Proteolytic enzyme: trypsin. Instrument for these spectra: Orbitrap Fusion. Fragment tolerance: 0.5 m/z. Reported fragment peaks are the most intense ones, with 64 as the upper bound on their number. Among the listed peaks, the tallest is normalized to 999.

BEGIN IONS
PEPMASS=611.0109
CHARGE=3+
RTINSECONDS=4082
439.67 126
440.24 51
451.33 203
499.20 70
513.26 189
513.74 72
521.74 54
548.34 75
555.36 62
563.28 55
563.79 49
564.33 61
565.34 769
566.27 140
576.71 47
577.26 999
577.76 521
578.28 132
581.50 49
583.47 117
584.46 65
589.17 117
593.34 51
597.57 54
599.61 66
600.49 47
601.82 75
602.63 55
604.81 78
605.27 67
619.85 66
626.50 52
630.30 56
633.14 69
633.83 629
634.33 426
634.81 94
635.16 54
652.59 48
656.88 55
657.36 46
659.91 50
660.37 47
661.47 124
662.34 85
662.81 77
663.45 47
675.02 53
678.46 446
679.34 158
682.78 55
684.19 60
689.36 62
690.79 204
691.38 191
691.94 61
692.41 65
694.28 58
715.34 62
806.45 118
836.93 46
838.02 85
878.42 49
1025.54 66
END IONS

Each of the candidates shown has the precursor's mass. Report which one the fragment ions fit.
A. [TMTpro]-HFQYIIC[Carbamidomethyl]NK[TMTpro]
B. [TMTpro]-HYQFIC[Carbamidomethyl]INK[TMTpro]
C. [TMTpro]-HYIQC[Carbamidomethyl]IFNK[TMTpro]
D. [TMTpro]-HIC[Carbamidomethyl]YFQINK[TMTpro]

D, namely [TMTpro]-HIC[Carbamidomethyl]YFQINK[TMTpro]. b and y ions with a match: 7 for A, 9 for B, 5 for C and 13 for D.

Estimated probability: 99%
What each peak is:
  451.33 y1+
  565.34 y2+
  678.46 y3+
  806.45 y4+
  555.36 b2+
  715.34 b3+
  878.42 b4+
  439.67 b4++
  1025.54 b5+
  513.26 b5++
  577.26 b6++
  633.83 b7++
  690.79 b8++
  661.47 y3-NH3+
  566.27 y2+ iso1
  679.34 y3+ iso1